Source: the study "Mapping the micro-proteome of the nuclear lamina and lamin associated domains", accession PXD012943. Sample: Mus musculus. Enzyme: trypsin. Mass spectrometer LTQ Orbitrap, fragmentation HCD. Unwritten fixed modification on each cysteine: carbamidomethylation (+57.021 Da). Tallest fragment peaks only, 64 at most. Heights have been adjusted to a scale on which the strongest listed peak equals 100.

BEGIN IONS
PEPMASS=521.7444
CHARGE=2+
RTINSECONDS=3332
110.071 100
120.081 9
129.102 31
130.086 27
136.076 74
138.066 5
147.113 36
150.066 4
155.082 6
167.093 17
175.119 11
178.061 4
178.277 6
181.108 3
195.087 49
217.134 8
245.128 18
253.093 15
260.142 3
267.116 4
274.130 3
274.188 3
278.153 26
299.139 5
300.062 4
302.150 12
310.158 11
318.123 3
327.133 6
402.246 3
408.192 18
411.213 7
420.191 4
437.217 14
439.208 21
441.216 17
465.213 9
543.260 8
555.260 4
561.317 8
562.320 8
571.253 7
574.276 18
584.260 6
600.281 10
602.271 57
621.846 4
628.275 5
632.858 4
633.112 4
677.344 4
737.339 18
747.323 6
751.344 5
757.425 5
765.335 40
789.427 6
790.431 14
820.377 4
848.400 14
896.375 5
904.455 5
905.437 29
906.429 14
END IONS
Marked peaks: 147.113: y1+, 278.153: y2+, 441.216: y3+, 751.344: y5+, 848.400: y6+, 195.087: b2+, 439.208: b4+, 602.271: b5+, 765.335: b6+, 896.375: b7+, 129.102: y1-H2O+, 130.086: y1-NH3+, 260.142: y2-H2O+, 274.130: b3-H2O+, 584.260: b5-H2O+, 747.323: b6-H2O+, 167.093: a2+, 411.213: a4+, 574.276: a5+, 737.339: a6+, 155.082: internal GP, 217.134: internal PF-CO, 245.128: internal PF, 299.139: internal YY-CO, 302.150: internal GPF, 327.133: internal YY, 408.192: internal PFY, 465.213: internal GPFY, 571.253: internal PFYY, 110.071: imm(H), 120.081: imm(F), 136.076: imm(Y)
Sequences that fit: {"HGPFYYMK": "near certain, 99%"}
Modified residues: none
Calculated monoisotopic mass: 1041.4742 Da
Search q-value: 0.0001
Protein: Protein kinase C binding protein 1 (Zmynd8, Q80Y82)
Residues: 87-94
Organism: Mus musculus
Order taken from the database: H1-G2